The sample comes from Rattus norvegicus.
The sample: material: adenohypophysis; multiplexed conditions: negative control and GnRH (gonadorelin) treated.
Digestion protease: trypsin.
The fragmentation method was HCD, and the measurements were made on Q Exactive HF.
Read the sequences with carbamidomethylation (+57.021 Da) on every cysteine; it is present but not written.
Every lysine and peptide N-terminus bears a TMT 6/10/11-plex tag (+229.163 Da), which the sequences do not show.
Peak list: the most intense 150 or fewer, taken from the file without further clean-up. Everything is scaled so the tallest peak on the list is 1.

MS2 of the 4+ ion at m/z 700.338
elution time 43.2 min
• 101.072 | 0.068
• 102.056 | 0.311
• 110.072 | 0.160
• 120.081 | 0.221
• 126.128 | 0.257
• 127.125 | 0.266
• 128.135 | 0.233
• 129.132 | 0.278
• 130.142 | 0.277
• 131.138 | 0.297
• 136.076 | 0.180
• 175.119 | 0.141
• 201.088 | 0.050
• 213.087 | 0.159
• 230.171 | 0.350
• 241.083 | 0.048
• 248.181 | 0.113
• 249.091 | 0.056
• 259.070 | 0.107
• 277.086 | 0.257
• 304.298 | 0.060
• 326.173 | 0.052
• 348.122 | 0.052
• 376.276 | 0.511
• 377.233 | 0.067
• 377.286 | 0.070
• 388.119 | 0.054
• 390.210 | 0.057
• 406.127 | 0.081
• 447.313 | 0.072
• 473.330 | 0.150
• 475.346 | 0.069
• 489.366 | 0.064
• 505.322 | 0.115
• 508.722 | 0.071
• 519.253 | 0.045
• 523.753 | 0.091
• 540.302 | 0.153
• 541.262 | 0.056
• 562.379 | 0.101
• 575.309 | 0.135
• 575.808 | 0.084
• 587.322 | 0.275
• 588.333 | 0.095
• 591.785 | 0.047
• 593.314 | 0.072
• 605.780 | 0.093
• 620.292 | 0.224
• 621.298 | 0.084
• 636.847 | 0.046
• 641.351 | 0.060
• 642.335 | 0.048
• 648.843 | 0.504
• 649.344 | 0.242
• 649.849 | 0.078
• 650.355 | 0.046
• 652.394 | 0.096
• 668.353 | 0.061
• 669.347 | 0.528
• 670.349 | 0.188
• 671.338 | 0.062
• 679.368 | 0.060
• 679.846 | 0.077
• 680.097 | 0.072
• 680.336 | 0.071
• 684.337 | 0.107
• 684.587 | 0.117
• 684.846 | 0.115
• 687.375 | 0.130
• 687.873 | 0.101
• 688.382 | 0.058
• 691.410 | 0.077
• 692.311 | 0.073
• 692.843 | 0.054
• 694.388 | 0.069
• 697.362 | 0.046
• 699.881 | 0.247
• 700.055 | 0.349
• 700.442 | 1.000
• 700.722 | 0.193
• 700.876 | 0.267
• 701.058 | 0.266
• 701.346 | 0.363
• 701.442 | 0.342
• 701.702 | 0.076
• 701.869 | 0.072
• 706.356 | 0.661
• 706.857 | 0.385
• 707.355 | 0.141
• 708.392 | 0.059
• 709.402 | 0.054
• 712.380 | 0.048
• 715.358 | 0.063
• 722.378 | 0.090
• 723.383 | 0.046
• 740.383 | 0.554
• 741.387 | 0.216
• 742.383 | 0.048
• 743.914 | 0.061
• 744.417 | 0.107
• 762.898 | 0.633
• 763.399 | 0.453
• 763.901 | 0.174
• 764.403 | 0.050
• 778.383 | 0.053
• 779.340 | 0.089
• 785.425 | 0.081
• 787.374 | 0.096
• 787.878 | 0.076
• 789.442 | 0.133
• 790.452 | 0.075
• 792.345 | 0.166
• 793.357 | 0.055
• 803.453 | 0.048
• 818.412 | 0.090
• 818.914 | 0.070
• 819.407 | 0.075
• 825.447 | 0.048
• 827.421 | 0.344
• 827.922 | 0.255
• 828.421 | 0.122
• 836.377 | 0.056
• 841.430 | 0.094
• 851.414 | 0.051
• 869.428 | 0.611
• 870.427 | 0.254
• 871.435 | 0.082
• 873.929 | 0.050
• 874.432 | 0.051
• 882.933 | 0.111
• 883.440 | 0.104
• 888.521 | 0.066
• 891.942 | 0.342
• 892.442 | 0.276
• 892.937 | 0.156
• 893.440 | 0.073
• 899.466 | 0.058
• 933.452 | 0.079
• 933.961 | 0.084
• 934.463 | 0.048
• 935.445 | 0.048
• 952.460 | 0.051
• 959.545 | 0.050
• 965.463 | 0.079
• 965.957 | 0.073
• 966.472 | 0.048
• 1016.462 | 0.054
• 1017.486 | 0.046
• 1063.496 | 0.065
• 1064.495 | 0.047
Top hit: FYEAEM(ox)EELDFKGDTEQSR (almost certain, 99%)
Modified residues: oxidation on M6
Formula: C116[13C]8H186N26[15N]2O43S
Calculated monoisotopic mass: 2797.3158 Da
Explained intensity: 57%
Bonds covered: 14 of 18
Protein: Serpin B6 (Serpinb6a, A0ABK0LM84)
Organism: Rattus norvegicus
Precursor neutral mass: 2797.323 Da
Labelled peaks: 101.072 Imm-Q; 102.056 Imm-E; 120.081 Imm-F; 126.128 tag reporter; 127.125 tag reporter; 128.135 tag reporter; 129.132 tag reporter; 130.142 tag reporter; 131.138 tag reporter; 136.076 Imm-Y; 175.119 y1; 201.088 int. EA; 230.171 tag ion; 249.091 int. EM(ox)-CO; 277.086 int. EM(ox); 348.122 int. AEM(ox); 388.119 int. EM(ox)E-H2O; 390.210 y3; 406.127 int. EM(ox)E; 519.253 y4; 540.302 b2; 575.309 y8^2; 575.808 y8^2 isotope; 641.351 a3; 648.843 y9^2; 649.344 y9^2 isotope; 649.849 y9^2 2nd isotope; 650.355 y9^2 3rd isotope; 669.347 b3; 670.349 b3 isotope; 684.337 precursor-CH4SO^4; 684.587 precursor-CH4SO^4 isotope; 706.356 y10^2; 706.857 y10^2 isotope; 707.355 y10^2 2nd isotope; 722.378 b4-H2O; 723.383 b4-H2O isotope; 740.383 b4; 741.387 b4 isotope; 762.898 y11^2; 763.399 y11^2 isotope; 763.901 y11^2 2nd isotope; 764.403 y11^2 3rd isotope; 792.345 y7; 818.412 y12-H2O^2; 818.914 y12-H2O^2 isotope; 827.421 y12^2; 827.922 y12^2 isotope; 828.421 y12^2 2nd isotope; 841.430 a5; 851.414 b5-H2O; 869.428 b5; 870.427 b5 isotope; 871.435 b5 2nd isotope; 882.933 y13-H2O^2; 883.440 y13-H2O^2 isotope; 891.942 y13^2; 892.442 y13^2 isotope; 892.937 y13^2 2nd isotope; 893.440 y13^2 3rd isotope; 933.452 precursor^3; 952.460 b6-CH4SO; 965.463 y14^2; 965.957 y14^2 isotope; 1016.462 b6